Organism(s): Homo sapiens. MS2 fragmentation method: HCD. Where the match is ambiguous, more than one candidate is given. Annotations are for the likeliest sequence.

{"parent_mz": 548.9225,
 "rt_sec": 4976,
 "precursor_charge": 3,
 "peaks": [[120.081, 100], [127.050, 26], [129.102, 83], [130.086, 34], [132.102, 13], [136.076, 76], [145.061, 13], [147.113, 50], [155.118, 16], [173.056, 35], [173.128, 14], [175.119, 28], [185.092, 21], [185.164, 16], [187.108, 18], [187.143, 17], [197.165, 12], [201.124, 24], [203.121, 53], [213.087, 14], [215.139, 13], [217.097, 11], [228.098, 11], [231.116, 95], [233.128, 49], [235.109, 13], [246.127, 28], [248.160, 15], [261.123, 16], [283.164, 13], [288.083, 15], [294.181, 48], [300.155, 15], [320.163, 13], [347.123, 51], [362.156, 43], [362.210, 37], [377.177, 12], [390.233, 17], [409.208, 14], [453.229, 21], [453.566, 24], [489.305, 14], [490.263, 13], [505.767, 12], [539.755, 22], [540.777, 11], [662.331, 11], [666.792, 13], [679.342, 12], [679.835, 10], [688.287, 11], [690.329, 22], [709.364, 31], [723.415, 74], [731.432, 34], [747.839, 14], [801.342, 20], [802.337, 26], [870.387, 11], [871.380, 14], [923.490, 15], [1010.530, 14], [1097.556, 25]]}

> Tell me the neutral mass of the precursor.
1643.746 Da [(m/z − 1.00728) × 3].

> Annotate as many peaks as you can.
129.102 y1-H2O
130.086 y1-NH3
136.076 Y immonium
145.061 a2
147.113 y1
173.056 b2
187.108 y4-NH3++
288.083 b3
362.210 y7++
390.233 y4
453.229 y13+++
453.566 y13+++ M+1
489.305 y5
505.767 y10++
540.777 y11-NH3++
679.342 y13++
723.415 y7
923.490 y9
1010.530 y10
1097.556 y11

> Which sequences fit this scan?
GDDPYSSAEPHVSGVK (99%)